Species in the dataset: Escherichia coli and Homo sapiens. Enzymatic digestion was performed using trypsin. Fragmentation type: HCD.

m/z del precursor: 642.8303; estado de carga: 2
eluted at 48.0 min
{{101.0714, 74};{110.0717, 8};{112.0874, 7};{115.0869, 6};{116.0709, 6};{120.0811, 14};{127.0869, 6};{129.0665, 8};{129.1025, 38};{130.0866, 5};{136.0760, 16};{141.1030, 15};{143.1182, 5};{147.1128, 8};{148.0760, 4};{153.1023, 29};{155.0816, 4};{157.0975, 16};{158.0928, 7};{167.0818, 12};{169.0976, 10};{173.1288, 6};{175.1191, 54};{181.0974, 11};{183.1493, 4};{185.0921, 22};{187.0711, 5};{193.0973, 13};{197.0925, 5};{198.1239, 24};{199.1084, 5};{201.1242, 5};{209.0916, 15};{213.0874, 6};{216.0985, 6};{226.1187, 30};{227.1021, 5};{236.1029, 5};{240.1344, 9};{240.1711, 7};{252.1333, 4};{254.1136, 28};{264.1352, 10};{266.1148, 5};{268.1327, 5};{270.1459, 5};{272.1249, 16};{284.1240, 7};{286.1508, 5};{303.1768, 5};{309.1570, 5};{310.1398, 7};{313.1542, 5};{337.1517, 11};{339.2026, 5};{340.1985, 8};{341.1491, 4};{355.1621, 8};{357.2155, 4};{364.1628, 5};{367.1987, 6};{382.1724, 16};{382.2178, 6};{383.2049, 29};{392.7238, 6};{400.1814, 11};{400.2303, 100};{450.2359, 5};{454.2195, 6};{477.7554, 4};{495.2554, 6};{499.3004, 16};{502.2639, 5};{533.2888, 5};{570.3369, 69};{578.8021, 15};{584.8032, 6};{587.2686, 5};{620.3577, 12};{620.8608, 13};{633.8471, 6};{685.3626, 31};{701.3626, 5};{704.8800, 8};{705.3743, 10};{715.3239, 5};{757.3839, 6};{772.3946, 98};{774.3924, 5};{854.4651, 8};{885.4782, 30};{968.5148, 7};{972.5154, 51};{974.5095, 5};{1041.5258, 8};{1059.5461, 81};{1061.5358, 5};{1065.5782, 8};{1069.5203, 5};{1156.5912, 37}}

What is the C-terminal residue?
R, that is, arginine.

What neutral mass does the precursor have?
1283.646 Da. Working: subtract the proton mass 1.00728 from the m/z, then multiply by 2.

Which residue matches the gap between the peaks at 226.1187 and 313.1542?
It works out to 87.0355, which fits serine (S) (residue mass 87.0320).

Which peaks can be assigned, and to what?
175.1191  y1 +R
303.1768  y2 +Q
400.2303  y3 +P
499.3004  y4 +V
570.3369  y5 +A
685.3626  y6 +D
772.3946  y7 +S
885.4782  y8 +L
972.5154  y9 +S
1059.5461  y10 +S
1156.5912  y11 +P
578.8021  y11^2
129.0665  b1 +[Carbamidomethyl]-A
226.1187  b2 +P
313.1542  b3 +S
400.1814  b4 +S
715.3239  b7 +LSD
158.0928  y1-17
286.1508  y2-17
382.2178  y3-18
383.2049  y3-17
477.7554  y9-18^2
1041.5258  y10-18
382.1724  b4-18
495.2554  b5-18
101.0714  a1
198.1239  a2
157.0975  internal-PS-28
167.0818  internal-PS-18
173.1288  internal-SL-28
185.0921  internal-PS
187.0711  internal-DA
201.1242  internal-SL
254.1136  internal-PSS-18
272.1249  internal-PSS
587.2686  internal-PSSLSD
112.0874  immonium R-17

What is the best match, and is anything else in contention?
[Carbamidomethyl]-APSSLSDAVPQR
Confidence: good

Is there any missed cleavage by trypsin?
There are none.

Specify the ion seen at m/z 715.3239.
The peak at m/z 715.3239 comes from b7, that is, the first 7 residues (APSSLSD), charge 1+.